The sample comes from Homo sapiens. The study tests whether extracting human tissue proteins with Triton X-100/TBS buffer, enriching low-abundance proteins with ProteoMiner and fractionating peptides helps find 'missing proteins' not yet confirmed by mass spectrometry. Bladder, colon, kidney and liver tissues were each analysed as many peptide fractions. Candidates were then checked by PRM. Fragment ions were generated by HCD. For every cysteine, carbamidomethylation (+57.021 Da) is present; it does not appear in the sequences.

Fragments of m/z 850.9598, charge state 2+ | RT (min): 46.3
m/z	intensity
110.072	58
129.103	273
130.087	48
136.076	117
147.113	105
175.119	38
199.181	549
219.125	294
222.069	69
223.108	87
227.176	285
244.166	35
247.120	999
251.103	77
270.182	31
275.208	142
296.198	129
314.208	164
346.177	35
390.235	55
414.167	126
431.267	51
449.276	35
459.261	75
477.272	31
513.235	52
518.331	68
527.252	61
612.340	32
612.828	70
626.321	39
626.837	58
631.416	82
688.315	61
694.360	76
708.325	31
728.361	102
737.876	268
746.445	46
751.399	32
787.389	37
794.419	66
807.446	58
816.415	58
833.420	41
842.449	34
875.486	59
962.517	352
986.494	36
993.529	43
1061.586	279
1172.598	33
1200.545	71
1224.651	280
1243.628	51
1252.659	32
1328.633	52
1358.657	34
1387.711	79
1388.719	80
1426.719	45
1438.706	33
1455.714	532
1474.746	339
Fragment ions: y1 at 147.113 | y2 at 275.208 | y3 at 390.235 | y4 at 518.331 | y5 at 631.416 | y6 at 746.445 | y7 at 875.486 | y8 at 962.517 | y9 at 1061.586 | y10 at 1224.651 | y10++ at 612.828 | y11 at 1387.711 | y11++ at 694.360 | y12 at 1474.746 | y12++ at 737.876 | y13++ at 794.419 | b2 at 227.176 | b3 at 314.208 | b4 at 477.272 | b12 at 1426.719 | y1-H2O at 129.103 | y1-NH3 at 130.087 | b3-H2O at 296.198 | b4-H2O at 459.261 | a2 at 199.181 | a4 at 449.276 | precursor-NH3++ at 842.449 | int SY-CO at 223.108 | int SY at 251.103 | int SYY at 414.167 | int SYYV at 513.235 | int ISYY at 527.252 | Y immonium at 136.076 | y11 isotope at 1388.719
Match: IISYYVSEDLKDKK - high
Modifications: none
Precursor mass error: +1.1 ppm
Backbone bonds with an ion: 13 of 13
Taxon: Homo sapiens
Neutral mass: 1699.905 Da
Stretches of unproven order: none